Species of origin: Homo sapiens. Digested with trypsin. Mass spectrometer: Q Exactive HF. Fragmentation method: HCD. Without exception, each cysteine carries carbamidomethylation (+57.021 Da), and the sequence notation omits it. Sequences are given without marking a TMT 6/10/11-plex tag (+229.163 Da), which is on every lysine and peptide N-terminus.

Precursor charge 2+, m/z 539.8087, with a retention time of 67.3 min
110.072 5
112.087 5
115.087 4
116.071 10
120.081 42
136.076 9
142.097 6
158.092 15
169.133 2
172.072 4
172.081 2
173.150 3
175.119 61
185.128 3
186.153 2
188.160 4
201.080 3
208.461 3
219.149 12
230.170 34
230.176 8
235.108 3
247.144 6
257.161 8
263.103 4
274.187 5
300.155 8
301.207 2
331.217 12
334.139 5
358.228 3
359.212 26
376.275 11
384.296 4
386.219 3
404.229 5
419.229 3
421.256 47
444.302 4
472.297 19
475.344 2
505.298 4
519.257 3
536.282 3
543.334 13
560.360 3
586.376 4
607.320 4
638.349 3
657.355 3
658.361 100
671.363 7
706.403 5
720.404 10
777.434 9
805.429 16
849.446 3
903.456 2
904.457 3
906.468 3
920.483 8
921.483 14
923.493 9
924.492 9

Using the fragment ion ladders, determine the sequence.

Precursor (2+) at m/z 539.8087: neutral mass 1077.603 Da.

y ions, from the C-terminus, starting at water plus a proton (19.018):
y1 175.119: +156.101 = R
y2 274.187: +99.068 = V
y3 421.256: +147.069 = F
y4 536.282: +115.026 = D
y5 607.320: +71.038 = A
y6 720.404: +113.084 = L/I
Subtracting the last y ion from MH+: 358.21 = E with the terminal +229.16

b fragments, read from the N-terminus, starting with one proton (1.007):
b1 359.212: +358.205 = E with the terminal +229.16
b2 472.297: +113.085 = L/I
b3 543.334: +71.037 = A
b4 658.361: +115.027 = D
b5 805.429: +147.068 = F
Remainder from the last b ion to MH+ minus water: 255.17 = maybe R + V; order not shown

Assigned peptide ELADFVR, theoretical mass 1077.602 Da. These steps cannot tell L from I.

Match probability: 0.99
Peak labels: Imm-R-NH3 = 112.087; Imm-F = 120.081; y1-NH3 = 158.092; y1 = 175.119; internal-LA = 185.128; internal-FV-CO = 219.149; intact tag = 230.170; internal-DF-CO = 235.108; internal-FV = 247.144; y2-NH3 = 257.161; internal-DF = 263.103; y2 = 274.187; internal-LAD = 300.155; a1 = 331.217; internal-ADF = 334.139; b1 = 359.212; y3-NH3 = 404.229; y3 = 421.256; a2 = 444.302; b2 = 472.297; y4-NH3 = 519.257; y4 = 536.282; b3 = 543.334; y5 = 607.320; b4 = 658.361; y6 = 720.404; a5 = 777.434; b5 = 805.429